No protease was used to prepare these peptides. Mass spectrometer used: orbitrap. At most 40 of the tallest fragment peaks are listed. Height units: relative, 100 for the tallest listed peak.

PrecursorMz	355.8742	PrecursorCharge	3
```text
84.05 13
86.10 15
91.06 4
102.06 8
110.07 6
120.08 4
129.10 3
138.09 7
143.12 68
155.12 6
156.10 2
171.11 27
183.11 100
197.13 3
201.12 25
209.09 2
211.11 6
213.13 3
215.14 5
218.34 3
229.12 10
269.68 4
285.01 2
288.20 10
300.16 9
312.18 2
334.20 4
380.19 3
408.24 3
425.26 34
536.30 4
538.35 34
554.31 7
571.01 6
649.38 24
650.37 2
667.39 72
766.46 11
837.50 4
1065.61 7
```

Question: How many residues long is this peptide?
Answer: It contains 9 residues.

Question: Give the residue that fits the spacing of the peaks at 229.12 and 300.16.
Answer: Observed 71.04, residue mass 71.04, matched to alanine (A).

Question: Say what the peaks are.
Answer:
y2: 288.20
y3: 425.26
y3 2+: 213.13
y4: 538.35
y4 2+: 269.68
y5: 667.39
y5 2+: 334.20
y6: 766.46
y7: 837.50
b2: 229.12
b3: 300.16
y3-NH3: 408.24
y5-H2O: 649.38
b2-H2O: 211.11
a1: 102.06
a2: 201.12
parent: 1065.61
int VA-CO: 143.12
int VA: 171.11
int EIH: 380.19
int EIHR: 536.30
immonium E-H2O: 84.05
immonium L/I: 86.10
immonium H: 110.07

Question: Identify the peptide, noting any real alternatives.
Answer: EVAVEIHRL
Match confidence: almost certain, 99%
Close rivals: n/a

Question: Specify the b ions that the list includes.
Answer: b2 and b3.